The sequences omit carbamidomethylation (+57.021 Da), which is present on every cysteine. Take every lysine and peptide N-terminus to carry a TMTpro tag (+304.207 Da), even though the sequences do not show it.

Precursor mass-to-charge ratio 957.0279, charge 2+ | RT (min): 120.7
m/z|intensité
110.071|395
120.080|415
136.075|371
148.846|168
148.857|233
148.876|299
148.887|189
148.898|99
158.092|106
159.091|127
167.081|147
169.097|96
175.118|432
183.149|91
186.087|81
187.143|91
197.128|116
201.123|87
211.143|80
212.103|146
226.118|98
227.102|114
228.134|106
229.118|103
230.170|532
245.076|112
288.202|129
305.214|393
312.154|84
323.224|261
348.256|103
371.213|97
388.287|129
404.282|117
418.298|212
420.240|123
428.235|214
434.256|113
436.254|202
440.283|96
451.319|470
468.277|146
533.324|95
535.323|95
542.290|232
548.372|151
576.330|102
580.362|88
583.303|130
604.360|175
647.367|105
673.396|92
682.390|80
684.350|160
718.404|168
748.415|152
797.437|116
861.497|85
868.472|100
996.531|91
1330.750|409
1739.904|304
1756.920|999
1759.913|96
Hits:
#1 YDTLAQMLTLGNIR - 0.99
Theoretical neutral mass: 1912.0413 Da; Intensity explained: 24%; Cleavages seen: 9 of 13; Precursor neutral mass: 1912.041 Da
What each peak is: 136.075 imm Y, 158.092 y1-17, 175.118 y1, 288.202 y2, 305.214 intact tag, 440.283 a1, 468.277 b1, 583.303 b2, 673.396 y6, 684.350 b3, 797.437 b4, 868.472 b5, 996.531 b6, 1330.750 y12

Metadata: The sample was taken from Mus musculus. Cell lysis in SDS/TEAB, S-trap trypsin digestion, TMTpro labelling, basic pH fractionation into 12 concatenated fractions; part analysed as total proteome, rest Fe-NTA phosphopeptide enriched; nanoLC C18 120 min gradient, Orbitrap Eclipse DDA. The sample: material: chondrocytes; extract: total protein (unenriched); fraction: 10. Digested with trypsin.